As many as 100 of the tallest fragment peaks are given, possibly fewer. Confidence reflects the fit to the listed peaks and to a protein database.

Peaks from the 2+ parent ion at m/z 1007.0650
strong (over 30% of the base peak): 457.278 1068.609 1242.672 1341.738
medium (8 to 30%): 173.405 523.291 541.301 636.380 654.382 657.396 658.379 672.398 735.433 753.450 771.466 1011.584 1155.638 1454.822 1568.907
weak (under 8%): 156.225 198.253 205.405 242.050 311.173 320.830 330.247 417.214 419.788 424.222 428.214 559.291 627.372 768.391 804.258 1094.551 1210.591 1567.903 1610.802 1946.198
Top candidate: GSTVTLLVSSGPASVTVPNVK (confidence 0.90)
Mods: none
Molecular formula: C88H153N23O30
Calculated mass: 2012.1154 Da
Explained intensity: 72%
Bonds covered: 9 of 20
Protein: non-specific serine/threonine protein kinase (pknB1, A0A0D8FTE6)
Order not fixed by the main ion series: G1-T5, P12-V15, T16-V17, P18-K21
Labelled peaks:
- 311.17: VPN internal
- 428.21: b5-H2O
- 457.28: y4
- 541.30: b6-H2O
- 654.38: b7-H2O
- 657.40: y6
- 672.40: b7
- 753.45: b8-H2O
- 771.47: b8
- 1011.58: y10
- 1068.61: y11
- 1155.64: y12
- 1242.67: y13
- 1341.74: y14
- 1454.82: y15
- 1567.90: y16
- 1568.91: y16 iso1

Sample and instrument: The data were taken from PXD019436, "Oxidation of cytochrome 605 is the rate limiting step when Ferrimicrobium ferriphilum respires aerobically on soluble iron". The biological material was derived from Ferrimicrobium acidiphilum DSM 19497. Sample details: strain: DSM 19497; material: cells. The proteins underwent trypsin digestion. MS instrument: Orbitrap Fusion | fragmentation: HCD.